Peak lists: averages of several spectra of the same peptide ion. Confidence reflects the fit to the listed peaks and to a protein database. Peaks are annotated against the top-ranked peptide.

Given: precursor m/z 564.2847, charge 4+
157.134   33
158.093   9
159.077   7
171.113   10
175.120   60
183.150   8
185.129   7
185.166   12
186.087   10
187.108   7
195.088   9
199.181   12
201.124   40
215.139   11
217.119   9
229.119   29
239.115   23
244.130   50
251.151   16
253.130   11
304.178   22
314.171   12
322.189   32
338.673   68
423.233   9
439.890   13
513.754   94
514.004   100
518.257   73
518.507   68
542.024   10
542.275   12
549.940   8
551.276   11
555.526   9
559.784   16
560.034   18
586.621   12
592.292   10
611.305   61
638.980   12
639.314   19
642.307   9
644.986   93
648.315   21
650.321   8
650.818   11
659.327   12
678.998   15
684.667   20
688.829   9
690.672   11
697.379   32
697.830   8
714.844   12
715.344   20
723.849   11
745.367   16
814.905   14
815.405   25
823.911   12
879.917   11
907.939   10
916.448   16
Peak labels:
175.120 → y1 +R
338.673 → y5^2+
659.327 → y10^2+
439.890 → y10^3+
723.849 → y11^2+ +E
823.911 → y13^2+ +SL
592.292 → y14^3+ +Q
916.448 → y15^2+ +G
611.305 → y15^3+
644.986 → y16^3+ +T
690.672 → y17^3+ +H
518.257 → y17^4+
185.129 → b2 +AL
322.189 → b3 +H
423.233 → b4 +T
158.093 → y1-NH3
650.321 → y10-H2O^2+
650.818 → y10-NH3^2+
714.844 → y11-H2O^2+
715.344 → y11-NH3^2+
814.905 → y13-H2O^2+
815.405 → y13-NH3^2+
907.939 → y15-NH3^2+
304.178 → b3-H2O
157.134 → a2
559.784 → parent-H2O^4+
560.034 → parent-NH3^4+
159.077 → int(TG)
186.087 → int(GQ)
201.124 → int(SL)
239.115 → int(HT)
251.151 → int(LH)
518.507 → y17^4+ isotope
Best match: ALHTGQSLEQIERDTERDR (99%)
Mods: none
Elemental formula: C91H152N32O35
Theoretical neutral mass: 2253.1098 Da
Matched intensity: 58%
Backbone bonds with an ion: 9 of 18
From protein: ATP-dependent Clp protease proteolytic subunit (clpP, P0A6G7)
Protein positions: 168-186
Organism: Escherichia coli
Order not shown by the fragments: A1-L2, S7-L8, Q10-D14, T15-D18

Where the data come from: Sample species: Escherichia coli. Which fragmentation method? HCD.